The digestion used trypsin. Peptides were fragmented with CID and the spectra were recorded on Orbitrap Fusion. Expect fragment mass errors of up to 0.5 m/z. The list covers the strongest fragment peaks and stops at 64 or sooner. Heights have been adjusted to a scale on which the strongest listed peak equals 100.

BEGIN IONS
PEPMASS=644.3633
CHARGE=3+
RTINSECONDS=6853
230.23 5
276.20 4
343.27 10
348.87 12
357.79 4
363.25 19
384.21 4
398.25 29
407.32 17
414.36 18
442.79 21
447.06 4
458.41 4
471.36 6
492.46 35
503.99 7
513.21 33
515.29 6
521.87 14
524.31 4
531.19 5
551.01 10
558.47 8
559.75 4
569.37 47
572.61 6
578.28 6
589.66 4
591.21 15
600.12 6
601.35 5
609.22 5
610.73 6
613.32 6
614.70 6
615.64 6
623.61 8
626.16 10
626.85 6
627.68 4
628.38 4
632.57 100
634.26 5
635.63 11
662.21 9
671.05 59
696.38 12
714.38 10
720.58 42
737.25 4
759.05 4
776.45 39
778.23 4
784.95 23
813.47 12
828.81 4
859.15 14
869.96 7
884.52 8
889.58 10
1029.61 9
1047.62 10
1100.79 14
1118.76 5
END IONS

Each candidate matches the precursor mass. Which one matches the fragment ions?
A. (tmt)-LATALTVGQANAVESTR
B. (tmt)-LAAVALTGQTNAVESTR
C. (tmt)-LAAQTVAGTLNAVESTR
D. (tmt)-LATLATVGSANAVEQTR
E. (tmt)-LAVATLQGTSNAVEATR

Candidate C, (tmt)-LAAQTVAGTLNAVESTR.

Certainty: 99%
Marked peaks: 276.20 [y2], 343.27 [b1], 363.25 [y3], 407.32 [b6++], 414.36 [b2], 442.79 [b7++], 471.36 [b8++], 492.46 [y4], 521.87 [b9++], 524.31 [y10++], 551.01 [y11-H2O++], 559.75 [y11++], 569.37 [b10-H2O++], 591.21 [y5], 613.32 [b4], 635.63 [b11++], 662.21 [b12-H2O++ or y6], 671.05 [b12++], 696.38 [b5-H2O], 714.38 [b5], 720.58 [b13++], 776.45 [y7], 784.95 [b14++], 813.47 [b6], 884.52 [b7], 889.58 [y8], 1029.61 [y10-H2O], 1047.62 [y10], 1118.76 [y11]